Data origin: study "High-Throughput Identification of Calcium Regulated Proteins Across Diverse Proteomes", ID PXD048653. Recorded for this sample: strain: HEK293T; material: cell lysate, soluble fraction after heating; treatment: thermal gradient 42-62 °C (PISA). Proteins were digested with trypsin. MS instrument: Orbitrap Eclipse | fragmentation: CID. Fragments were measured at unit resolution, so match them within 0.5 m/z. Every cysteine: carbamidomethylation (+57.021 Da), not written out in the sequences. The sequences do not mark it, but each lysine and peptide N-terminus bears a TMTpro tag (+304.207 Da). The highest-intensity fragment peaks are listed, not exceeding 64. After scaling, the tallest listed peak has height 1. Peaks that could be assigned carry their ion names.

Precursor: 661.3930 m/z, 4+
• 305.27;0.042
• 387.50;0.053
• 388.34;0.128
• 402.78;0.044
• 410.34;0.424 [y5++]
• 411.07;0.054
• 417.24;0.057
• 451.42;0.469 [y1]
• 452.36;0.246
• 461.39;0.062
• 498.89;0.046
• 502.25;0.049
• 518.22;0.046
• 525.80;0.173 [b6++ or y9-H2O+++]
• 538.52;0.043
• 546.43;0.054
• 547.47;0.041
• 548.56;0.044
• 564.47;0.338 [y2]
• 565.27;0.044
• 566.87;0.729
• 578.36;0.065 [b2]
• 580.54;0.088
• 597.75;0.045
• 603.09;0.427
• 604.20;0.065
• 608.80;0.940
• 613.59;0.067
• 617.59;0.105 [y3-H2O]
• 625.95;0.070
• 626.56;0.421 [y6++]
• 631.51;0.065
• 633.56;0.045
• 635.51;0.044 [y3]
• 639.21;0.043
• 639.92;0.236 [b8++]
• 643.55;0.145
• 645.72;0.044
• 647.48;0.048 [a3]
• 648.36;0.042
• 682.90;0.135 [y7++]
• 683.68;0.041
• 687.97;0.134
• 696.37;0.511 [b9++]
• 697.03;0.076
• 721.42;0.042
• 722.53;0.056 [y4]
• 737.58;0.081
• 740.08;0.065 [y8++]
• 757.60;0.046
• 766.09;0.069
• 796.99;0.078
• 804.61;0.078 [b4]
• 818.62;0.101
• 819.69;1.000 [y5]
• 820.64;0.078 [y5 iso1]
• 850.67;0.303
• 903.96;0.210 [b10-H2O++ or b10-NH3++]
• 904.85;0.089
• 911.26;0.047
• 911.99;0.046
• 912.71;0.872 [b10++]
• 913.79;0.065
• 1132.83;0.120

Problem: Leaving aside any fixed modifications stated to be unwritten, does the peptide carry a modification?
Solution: None.

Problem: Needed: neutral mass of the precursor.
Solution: (m/z − 1.00728) × 4 = 2641.543 Da.

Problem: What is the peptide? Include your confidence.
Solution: SWPEVFNNLKPSALK (very high)

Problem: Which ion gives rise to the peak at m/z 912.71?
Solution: That peak, m/z 912.71, is b10++: the first 10 residues (SWPEVFNNLK), charge 2+.

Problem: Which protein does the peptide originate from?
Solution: Alpha-tocopherol transfer protein-like (TTPAL, Q9BTX7), residues 108 to 122.

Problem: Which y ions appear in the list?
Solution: y1, y2, y3, y4, y5, y6, y7 and y8.

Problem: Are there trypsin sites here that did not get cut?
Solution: Zero missed sites.